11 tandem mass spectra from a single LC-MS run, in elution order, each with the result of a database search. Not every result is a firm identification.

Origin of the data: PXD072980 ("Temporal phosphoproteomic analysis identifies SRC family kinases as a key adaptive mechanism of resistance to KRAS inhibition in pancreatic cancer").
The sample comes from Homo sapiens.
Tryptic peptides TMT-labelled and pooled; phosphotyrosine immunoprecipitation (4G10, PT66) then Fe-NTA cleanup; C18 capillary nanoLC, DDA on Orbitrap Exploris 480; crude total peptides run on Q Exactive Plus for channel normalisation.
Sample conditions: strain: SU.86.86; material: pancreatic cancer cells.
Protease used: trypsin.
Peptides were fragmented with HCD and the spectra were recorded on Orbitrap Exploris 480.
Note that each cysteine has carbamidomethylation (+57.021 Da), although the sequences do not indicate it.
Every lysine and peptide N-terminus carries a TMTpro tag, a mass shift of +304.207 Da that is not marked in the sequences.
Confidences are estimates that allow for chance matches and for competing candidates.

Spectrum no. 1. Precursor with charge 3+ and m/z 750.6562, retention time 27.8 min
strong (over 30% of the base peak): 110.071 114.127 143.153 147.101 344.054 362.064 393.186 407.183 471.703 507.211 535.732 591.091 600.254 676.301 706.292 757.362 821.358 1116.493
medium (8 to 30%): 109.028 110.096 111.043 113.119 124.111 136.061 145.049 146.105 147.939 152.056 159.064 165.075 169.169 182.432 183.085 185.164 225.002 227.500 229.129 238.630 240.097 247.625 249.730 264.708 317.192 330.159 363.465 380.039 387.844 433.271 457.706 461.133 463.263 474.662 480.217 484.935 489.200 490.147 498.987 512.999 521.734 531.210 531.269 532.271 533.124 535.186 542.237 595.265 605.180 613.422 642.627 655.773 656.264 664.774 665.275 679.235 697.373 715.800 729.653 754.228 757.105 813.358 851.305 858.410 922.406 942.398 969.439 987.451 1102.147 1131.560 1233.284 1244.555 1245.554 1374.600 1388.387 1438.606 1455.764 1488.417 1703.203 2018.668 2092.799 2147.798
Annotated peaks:
* 317.192 = y3
* 595.265 = y5
* 821.358 = y7
* 922.406 = y8
* 433.271 = b1
* 676.301 = b2
* 813.358 = b3
* 407.183 = b3++
* 942.398 = b4
* 471.703 = b4++
* 535.732 = b5++
* 600.254 = b6++
* 664.774 = b7++
* 229.129 = y2-NH3
* 531.269 = y5-CH4SO
* 706.292 = y6-H2O
* 757.362 = y7-CH4SO
* 858.410 = y8-CH4SO
* 987.451 = y9-CH4SO
* 1116.493 = y10-CH4SO
* 1244.555 = y11-CH4SO
* 655.773 = b7-H2O++
* 656.264 = b7-NH3++
* 110.071 = imm. H
* 665.275 = b7++ M+1
* 1245.554 = y11-CH4SO M+1
Candidate peptides:
* QY[+79.9663]HEQEETPEM[+15.9949]MAAR, probability 0.55
* QY[+79.9663]HEQEETPEMM[+15.9949]AAR, probability 0.45

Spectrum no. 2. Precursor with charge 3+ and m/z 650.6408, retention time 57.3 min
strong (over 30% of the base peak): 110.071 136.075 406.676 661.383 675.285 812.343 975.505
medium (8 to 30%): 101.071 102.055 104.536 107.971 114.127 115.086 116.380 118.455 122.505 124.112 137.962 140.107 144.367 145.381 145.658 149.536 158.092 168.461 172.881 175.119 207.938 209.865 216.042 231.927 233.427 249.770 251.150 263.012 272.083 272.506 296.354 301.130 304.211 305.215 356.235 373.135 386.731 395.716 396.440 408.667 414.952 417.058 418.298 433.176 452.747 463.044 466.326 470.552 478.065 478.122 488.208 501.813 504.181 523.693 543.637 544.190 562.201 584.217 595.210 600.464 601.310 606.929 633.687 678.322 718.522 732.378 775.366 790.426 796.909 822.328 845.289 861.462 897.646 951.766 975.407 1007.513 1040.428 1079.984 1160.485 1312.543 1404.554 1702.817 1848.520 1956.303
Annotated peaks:
* 175.119 = y1
* 562.201 = y4
* 675.285 = y5
* 812.343 = y6
* 406.676 = y6++
* 975.407 = y7
* 488.208 = y7++
* 1160.485 = y9
* 1404.554 = y11
* 418.298 = b1
* 661.383 = b3
* 790.426 = b4
* 861.462 = b5
* 975.505 = b6
* 158.092 = y1-NH3
* 544.190 = y4-H2O
* 373.135 = int. QDE
* 101.071 = imm. Q
* 102.055 = imm. E
* 110.071 = imm. H
* 136.075 = imm. Y
* 216.042 = imm. Y(ph)
* 305.215 = cleaved tag
Candidate peptides:
* LQDEANYHLY[+79.9663]GSR, probability 0.99
Modified residues: phosphorylation on Y10 | Chemical formula: C76[13C]7H126N21[15N]2O29P | Monoisotopic mass: 1948.9005 Da | Explained intensity: 46% | Cleavages seen: 10 of 12 | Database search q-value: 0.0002

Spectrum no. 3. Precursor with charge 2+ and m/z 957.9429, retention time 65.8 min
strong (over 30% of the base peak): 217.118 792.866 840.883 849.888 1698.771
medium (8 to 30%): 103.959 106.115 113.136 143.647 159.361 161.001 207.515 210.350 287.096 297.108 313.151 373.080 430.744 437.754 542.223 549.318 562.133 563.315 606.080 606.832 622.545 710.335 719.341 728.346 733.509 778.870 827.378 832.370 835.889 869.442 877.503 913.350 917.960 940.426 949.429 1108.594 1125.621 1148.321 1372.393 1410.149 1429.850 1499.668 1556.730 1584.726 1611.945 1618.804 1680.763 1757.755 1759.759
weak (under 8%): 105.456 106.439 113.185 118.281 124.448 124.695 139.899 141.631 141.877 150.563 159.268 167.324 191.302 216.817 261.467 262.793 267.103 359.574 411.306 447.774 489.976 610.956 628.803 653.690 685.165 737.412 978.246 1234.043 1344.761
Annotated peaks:
* 217.118 = y2
* 877.503 = b5
* 1125.621 = b7
* 563.315 = b7++
* 606.832 = b8++
* 728.346 = b9++
* 1584.726 = b10
* 792.866 = b10++
* 1698.771 = b11
* 849.888 = b11++
* 313.151 = y3-H2O
* 1108.594 = b7-NH3
* 719.341 = b9-H2O++
* 1680.763 = b11-H2O
* 840.883 = b11-H2O++
* 1556.730 = a10
* 949.429 = parent-NH3++
* 373.080 = int. Y[+79.9663]E
Candidate peptides:
* ERLSSFTSY[+79.9663]ENPT, probability 0.99
Modified residues: phosphorylation on Y9 | Chemical formula: C74[13C]7H125N18[15N]2O31P | Monoisotopic mass: 1913.8733 Da | Explained intensity: 46% | Cleavages seen: 6 of 12

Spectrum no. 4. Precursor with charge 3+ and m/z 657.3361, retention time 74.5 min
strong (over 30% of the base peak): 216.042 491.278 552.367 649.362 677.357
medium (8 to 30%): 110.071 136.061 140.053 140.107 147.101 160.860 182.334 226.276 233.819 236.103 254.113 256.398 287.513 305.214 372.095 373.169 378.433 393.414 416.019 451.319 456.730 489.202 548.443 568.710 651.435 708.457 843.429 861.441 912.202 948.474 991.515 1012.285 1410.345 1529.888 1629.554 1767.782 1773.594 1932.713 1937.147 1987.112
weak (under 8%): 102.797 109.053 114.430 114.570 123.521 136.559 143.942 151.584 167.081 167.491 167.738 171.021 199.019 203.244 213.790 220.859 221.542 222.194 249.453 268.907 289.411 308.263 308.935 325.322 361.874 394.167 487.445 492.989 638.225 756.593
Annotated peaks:
* 451.319 = y1
* 552.367 = y2
* 651.435 = y3
* 708.457 = y4
* 491.278 = b2
* 677.357 = b3
* 861.441 = b5
* 948.474 = b6
* 843.429 = b5-H2O
* 649.362 = a3
* 372.095 = int. AY[+79.9663]G
* 216.042 = imm. Y(ph)
* 305.214 = cleaved tag
Candidate peptides:
* EGWPSSAY[+79.9663]GVTK, probability 0.98
Modified residues: phosphorylation on Y8 | Chemical formula: C74[13C]14H135N16[15N]4O28P | Monoisotopic mass: 1968.9843 Da | Explained intensity: 44% | Cleavages seen: 8 of 11 | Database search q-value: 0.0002

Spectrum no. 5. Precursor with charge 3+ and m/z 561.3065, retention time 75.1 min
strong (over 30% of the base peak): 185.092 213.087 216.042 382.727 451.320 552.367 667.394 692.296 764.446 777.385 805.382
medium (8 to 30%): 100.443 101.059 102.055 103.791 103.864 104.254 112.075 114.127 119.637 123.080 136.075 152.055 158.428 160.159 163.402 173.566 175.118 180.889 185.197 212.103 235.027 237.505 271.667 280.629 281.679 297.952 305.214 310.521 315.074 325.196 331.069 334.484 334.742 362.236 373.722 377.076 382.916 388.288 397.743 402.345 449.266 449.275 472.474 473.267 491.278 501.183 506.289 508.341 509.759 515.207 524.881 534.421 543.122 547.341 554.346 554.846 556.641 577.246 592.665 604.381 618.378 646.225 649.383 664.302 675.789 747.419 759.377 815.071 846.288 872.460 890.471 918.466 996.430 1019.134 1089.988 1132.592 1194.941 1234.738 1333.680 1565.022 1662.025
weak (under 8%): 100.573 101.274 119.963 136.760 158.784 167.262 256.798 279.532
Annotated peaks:
* 451.320 = y1
* 552.367 = y2
* 667.394 = y3
* 764.446 = y4
* 382.727 = y4++
* 449.266 = b2
* 692.296 = b3
* 805.382 = b4
* 918.466 = b5
* 649.383 = y3-H2O
* 325.196 = y3-H2O++
* 747.419 = y4-NH3
* 373.722 = y4-H2O++
* 664.302 = a3
* 777.385 = a4
* 890.471 = a5
* 136.075 = imm. Y
* 216.042 = imm. Y(ph)
* 305.214 = cleaved tag
Candidate peptides:
* SGY[+79.9663]LLPDTK, probability 0.98
Modified residues: phosphorylation on Y3 | Chemical formula: C61[13C]14H123N12[15N]4O24P | Monoisotopic mass: 1680.8985 Da | Explained intensity: 48% | Cleavages seen: 7 of 8 | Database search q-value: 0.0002

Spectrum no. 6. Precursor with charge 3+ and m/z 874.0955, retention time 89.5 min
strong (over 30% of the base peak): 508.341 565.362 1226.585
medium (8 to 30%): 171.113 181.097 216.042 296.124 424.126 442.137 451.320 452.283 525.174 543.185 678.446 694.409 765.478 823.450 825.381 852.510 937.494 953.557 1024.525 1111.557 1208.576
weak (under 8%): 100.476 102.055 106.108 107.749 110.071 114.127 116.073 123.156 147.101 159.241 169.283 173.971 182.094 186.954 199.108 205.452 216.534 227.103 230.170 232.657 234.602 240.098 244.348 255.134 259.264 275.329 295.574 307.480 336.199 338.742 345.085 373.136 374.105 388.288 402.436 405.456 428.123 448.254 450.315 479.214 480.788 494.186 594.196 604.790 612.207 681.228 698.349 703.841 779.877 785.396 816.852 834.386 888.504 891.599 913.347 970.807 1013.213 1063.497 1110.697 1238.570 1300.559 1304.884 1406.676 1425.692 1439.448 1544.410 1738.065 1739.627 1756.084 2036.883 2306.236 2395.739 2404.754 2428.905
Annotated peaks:
* 451.320 = y1
* 508.341 = y2
* 678.446 = y4
* 765.478 = y5
* 852.510 = y6
* 953.557 = y7
* 452.283 = b1
* 565.362 = b2
* 694.409 = b3
* 823.450 = b4
* 937.494 = b5
* 1024.525 = b6
* 1111.557 = b7
* 1226.585 = b8
* 1208.576 = b8-H2O
* 1406.676 = b10-H3PO4
* 171.113 = int. LG
* 345.085 = int. T[+79.9663]Y
* 373.136 = int. EEN
* 424.126 = int. PT[+79.9663]Y-H2O
* 442.137 = int. PT[+79.9663]Y
* 543.185 = int. PT[+79.9663]YT
* 102.055 = imm. E
Candidate peptides:
* FLEENSSDPT[+79.9663]YTSSLGGK, probability 0.70
* FLEENSSDPTY[+79.9663]TSSLGGK, probability 0.30

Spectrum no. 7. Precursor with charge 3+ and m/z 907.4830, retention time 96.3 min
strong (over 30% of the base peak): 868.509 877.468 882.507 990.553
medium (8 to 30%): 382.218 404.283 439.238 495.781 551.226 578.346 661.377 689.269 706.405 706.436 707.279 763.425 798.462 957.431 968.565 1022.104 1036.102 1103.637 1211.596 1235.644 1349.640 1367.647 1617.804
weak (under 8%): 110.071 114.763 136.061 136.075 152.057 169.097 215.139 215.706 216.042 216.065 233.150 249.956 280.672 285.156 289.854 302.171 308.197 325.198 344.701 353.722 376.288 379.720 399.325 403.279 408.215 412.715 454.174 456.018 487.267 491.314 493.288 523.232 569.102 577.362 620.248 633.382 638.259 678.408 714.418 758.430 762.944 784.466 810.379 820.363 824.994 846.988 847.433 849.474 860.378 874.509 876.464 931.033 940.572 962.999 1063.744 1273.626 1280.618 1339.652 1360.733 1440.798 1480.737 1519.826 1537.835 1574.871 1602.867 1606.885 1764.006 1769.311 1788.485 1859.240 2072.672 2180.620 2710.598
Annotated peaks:
* 233.150 = y2
* 860.378 = y7
* 957.431 = y8
* 1617.804 = y15
* 404.283 = b1
* 491.314 = b2
* 578.346 = b3
* 706.405 = b4
* 763.425 = b5
* 877.468 = b6
* 990.553 = b7
* 1103.637 = b8
* 714.418 = b11++
* 762.944 = b12++
* 798.462 = b13++
* 846.988 = b14++
* 1764.006 = b15
* 882.507 = b15++
* 931.033 = b16++
* 1036.102 = b18++
* 215.139 = y2-H2O
* 302.171 = y3-H2O
* 1235.644 = b21-H2O++
* 376.288 = a1
* 678.408 = a4
* 849.474 = a6
* 169.097 = int. PA
* 285.156 = int. GNL
* 308.197 = int. PPL
* 325.198 = int. PAR
* 454.174 = int. PLY[+79.9663]
* 493.288 = int. PARPA
* 551.226 = int. PPLY[+79.9663]
* 638.259 = int. PPLY[+79.9663]S
* 136.075 = imm. Y
* 216.042 = imm. Y(ph)
Candidate peptides:
* VSSQGNLIPARPAPAPPLY[+79.9663]SSLT, probability 0.90
Modified residues: phosphorylation on Y19 | Chemical formula: C113[13C]7H196N29[15N]2O38P | Monoisotopic mass: 2719.4271 Da | Explained intensity: 53% | Cleavages seen: 16 of 22 | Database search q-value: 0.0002

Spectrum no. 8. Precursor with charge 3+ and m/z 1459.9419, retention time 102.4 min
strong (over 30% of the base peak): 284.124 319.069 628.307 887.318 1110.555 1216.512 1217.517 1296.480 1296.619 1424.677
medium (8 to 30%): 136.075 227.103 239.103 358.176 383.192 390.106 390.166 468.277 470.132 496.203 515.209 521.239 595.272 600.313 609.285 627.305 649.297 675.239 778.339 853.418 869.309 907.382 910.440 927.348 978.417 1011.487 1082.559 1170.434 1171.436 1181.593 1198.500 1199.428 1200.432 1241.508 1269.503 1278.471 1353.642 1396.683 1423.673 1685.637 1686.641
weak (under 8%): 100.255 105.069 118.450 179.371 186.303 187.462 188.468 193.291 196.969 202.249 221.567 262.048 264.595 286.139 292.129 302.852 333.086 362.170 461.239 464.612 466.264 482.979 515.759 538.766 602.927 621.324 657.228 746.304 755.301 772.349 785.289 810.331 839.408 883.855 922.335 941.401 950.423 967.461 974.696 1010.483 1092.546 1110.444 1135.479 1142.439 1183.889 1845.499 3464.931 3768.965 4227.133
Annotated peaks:
* 262.048 = y1
* 319.069 = y2
* 390.106 = y3
* 1199.428 = y9
* 1296.480 = y10
* 1685.637 = y13
* 468.277 = b1
* 628.307 = b2
* 853.418 = b4
* 910.440 = b5
* 1011.487 = b6
* 1110.555 = b7
* 1181.593 = b8
* 1296.619 = b9
* 1353.642 = b10
* 1424.677 = b11
* 1278.471 = y10-H2O
* 1092.546 = b7-H2O
* 600.313 = a2
* 1082.559 = a7
* 1396.683 = a11
* 284.124 = int. PGE
* 286.139 = int. VAD
* 333.086 = int. GDC
* 358.176 = int. YPP
* 383.192 = int. PGEV
* 390.166 = int. PEY
* 496.203 = int. PDPGE
* 515.209 = int. PSGTGD
* 521.239 = int. YPPY
* 595.272 = int. PDPGEV
* 609.285 = int. PGEVPE
* 649.297 = int. PPYYQ
* 778.339 = int. PPYYQE
* 810.331 = int. PYYQEE
* 136.075 = imm. Y
* 1200.432 = y9 M+1
* 1686.641 = y13 M+1
Candidate peptides:
* YCPQGTVADGAPSGTGDCPDPGEVPEYPPYYQEEAGY[+79.9663], probability 0.90
Modified residues: phosphorylation on Y37 | Chemical formula: C182[13C]7H267N42[15N]2O70PS2 | Monoisotopic mass: 4376.8040 Da | Explained intensity: 58% | Cleavages seen: 16 of 36 | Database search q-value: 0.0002

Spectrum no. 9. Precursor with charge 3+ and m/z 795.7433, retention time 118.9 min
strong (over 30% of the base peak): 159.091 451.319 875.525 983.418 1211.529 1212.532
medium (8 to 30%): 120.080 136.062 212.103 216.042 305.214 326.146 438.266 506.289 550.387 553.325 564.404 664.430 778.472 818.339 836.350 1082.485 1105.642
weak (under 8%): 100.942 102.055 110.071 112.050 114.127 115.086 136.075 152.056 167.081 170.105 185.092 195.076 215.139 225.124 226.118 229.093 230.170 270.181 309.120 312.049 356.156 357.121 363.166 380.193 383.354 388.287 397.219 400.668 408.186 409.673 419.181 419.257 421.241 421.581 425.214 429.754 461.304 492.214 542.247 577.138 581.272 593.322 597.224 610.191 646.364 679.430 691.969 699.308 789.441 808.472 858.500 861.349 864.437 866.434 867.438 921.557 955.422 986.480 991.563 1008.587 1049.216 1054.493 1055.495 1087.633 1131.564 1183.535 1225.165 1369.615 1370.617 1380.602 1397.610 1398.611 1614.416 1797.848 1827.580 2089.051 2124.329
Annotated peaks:
* 451.319 = y1
* 550.387 = y2
* 664.430 = y3
* 778.472 = y4
* 875.525 = y5
* 438.266 = y5++
* 419.257 = b1
* 506.289 = b2
* 593.322 = b3
* 836.350 = b4
* 983.418 = b5
* 1082.485 = b6
* 1211.529 = b7
* 1397.610 = b8
* 858.500 = y5-NH3
* 429.754 = y5-NH3++
* 818.339 = b4-H2O
* 955.422 = a5
* 1054.493 = a6
* 1183.535 = a7
* 1369.615 = a8
* 212.103 = int. PN
* 229.093 = int. NN
* 326.146 = int. PNN
* 425.214 = int. PNNV
* 102.055 = imm. E
* 120.080 = imm. F
* 136.075 = imm. Y
* 159.091 = imm. W
* 216.042 = imm. Y(ph)
* 305.214 = cleaved tag
* 1212.532 = b7 M+1
* 1370.617 = a8 M+1
Candidate peptides:
* NSSY[+79.9663]FVEWIPNNVK, probability 0.99
Modified residues: phosphorylation on Y4 | Chemical formula: C95[13C]14H164N21[15N]4O32P | Monoisotopic mass: 2384.2063 Da | Explained intensity: 71% | Cleavages seen: 13 of 13 | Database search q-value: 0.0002

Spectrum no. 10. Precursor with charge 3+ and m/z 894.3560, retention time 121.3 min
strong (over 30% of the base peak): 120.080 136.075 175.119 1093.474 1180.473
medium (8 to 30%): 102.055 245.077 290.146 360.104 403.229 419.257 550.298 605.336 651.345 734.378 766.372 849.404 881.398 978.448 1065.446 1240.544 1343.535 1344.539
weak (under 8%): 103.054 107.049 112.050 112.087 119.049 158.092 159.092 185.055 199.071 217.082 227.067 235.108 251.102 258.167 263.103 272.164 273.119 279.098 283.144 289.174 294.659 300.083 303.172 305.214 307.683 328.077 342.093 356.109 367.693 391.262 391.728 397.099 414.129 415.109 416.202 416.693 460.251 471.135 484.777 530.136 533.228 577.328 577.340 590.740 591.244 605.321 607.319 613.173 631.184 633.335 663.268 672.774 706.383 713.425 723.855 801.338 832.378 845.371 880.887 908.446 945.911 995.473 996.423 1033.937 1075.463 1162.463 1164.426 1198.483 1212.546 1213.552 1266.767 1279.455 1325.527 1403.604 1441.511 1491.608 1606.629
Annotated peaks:
* 175.119 = y1
* 290.146 = y2
* 403.229 = y3
* 550.298 = y4
* 651.345 = y5
* 766.372 = y6
* 881.398 = y7
* 996.423 = y8
* 1441.511 = y11
* 419.257 = b1
* 605.336 = b2
* 734.378 = b3
* 849.404 = b4
* 978.448 = b5
* 1093.474 = b6
* 1240.544 = b7
* 1403.604 = b8
* 158.092 = y1-NH3
* 273.119 = y2-NH3
* 633.335 = y5-H2O
* 1065.446 = y9-H3PO4
* 533.228 = y9-H3PO4++
* 1180.473 = y10-H3PO4
* 590.740 = y10-H3PO4++
* 1343.535 = y11-H3PO4
* 832.378 = b4-NH3
* 1075.463 = b6-H2O
* 391.262 = a1
* 577.340 = a2
* 706.383 = a3
* 1212.546 = a7
* 199.071 = int. DT-H2O
* 217.082 = int. DT
* 227.067 = int. ED-H2O
* 235.108 = int. DF-CO
* 245.077 = int. ED
* 251.102 = int. YD-CO
* 263.103 = int. DF
* 279.098 = int. YD
* 342.093 = int. DED-H2O
* 360.104 = int. DED
* 102.055 = imm. E
* 112.087 = imm. R-NH3
* 120.080 = imm. F
* 136.075 = imm. Y
* 159.092 = imm. W
* 305.214 = cleaved tag
* 591.244 = y10-H3PO4++ M+1
* 1213.552 = a7 M+1
Candidate peptides:
* NWEDEDFYDS[+79.9663]DDDTFLDR, probability 0.99
Modified residues: phosphorylation on S10 | Chemical formula: C107[13C]7H155N24[15N]2O47P | Monoisotopic mass: 2680.0451 Da | Explained intensity: 81% | Cleavages seen: 16 of 17 | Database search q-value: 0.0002

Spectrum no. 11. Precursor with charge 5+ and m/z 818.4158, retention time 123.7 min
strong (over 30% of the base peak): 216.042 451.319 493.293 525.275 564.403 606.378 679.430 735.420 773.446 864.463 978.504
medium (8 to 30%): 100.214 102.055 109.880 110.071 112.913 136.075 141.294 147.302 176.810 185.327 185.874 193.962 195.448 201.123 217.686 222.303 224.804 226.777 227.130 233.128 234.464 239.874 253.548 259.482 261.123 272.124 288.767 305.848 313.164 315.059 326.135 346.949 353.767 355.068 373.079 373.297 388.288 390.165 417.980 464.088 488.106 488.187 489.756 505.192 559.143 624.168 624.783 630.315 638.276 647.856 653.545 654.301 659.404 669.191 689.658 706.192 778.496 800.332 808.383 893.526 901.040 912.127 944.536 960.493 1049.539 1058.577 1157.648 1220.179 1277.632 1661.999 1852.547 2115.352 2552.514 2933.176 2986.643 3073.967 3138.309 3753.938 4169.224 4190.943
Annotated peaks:
* 451.319 = y1
* 564.403 = y2
* 679.430 = y3
* 778.496 = y4
* 893.526 = y5
* 493.293 = b2
* 606.378 = b3
* 735.420 = b4
* 864.463 = b5
* 978.504 = b6
* 1049.539 = b7
* 624.783 = y7-NH3++
* 960.493 = b6-H2O
* 272.124 = int. VGD
* 488.106 = int. Y[+79.9663]ED
* 659.404 = int. PKE
* 773.446 = int. PKEN
* 102.055 = imm. E
* 136.075 = imm. Y
* 216.042 = imm. Y(ph)
Candidate peptides:
* STLEENAYEDIVGDLPKENPY[+79.9663]EDVDLK, probability 0.55
* STLEENAY[+79.9663]EDIVGDLPKENPYEDVDLK, probability 0.30